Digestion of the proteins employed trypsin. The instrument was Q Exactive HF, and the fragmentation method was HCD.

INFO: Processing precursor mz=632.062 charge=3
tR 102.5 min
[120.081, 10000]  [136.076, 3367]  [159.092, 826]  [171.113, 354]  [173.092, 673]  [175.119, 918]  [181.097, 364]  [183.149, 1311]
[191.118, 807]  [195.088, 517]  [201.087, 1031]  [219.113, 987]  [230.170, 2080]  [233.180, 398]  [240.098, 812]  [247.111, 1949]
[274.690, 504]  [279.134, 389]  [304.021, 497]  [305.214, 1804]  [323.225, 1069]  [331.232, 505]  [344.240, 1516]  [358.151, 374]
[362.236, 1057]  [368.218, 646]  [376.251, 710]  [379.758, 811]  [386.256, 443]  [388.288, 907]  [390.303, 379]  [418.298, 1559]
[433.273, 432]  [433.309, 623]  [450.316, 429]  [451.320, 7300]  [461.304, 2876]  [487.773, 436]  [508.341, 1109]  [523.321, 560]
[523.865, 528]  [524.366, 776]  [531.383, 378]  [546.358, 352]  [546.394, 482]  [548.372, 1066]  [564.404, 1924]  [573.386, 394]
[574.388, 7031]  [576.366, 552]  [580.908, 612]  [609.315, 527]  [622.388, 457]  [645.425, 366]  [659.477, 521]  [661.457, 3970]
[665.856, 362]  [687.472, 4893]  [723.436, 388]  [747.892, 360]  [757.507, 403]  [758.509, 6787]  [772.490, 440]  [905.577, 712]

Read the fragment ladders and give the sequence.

Precursor m/z 632.062, charge 3+, neutral mass 1893.164 Da.

y ions read from the C-terminal end; the starting point is water plus a proton (19.018):
y1 451.320: +432.302 = K(+304.21)
y2 564.404: +113.084 = L/I
y3 661.457: +97.053 = P
Subtract the last y ion from the whole peptide (MH+): 1232.71 = residues not identified by this step

From a start of one proton (1.007), the b ions read from the N-terminal end:
b1 362.236: +361.229 = G with the terminal +304.21
b2 461.304: +99.068 = V
b3 574.388: +113.084 = L/I
b4 687.472: +113.084 = L/I
b5 758.509: +71.037 = A
b6 905.577: +147.068 = F

Across the two ladders, b 905.577 to the complement of y 661.457: 328.14 = residues not identified by this step

That gives (tmtpro)-GVLLAF{328.14}PLK(tmtpro); these steps do not settle the rest. Mass does not tell L from I, so L stands for either.

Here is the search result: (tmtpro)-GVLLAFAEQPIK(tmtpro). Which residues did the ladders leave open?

328.14 = AEQ (calculated 328.138)
The whole peptide comes to 1893.158 Da, against 1893.164 measured.

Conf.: high
Assignments: 451.320 -> y1+; 564.404 -> y2+; 661.457 -> y3+; 331.232 -> y3++; 362.236 -> b1+; 461.304 -> b2+; 574.388 -> b3+; 687.472 -> b4+; 758.509 -> b5+; 905.577 -> b6+; 772.490 -> y4-NH3+; 433.309 -> a2+; 546.394 -> a3+; 659.477 -> a4+; 173.092 -> int AE-CO; 191.118 -> int AF-CO; 201.087 -> int AE; 219.113 -> int AF; 120.081 -> immonium F; 305.214 -> whole tag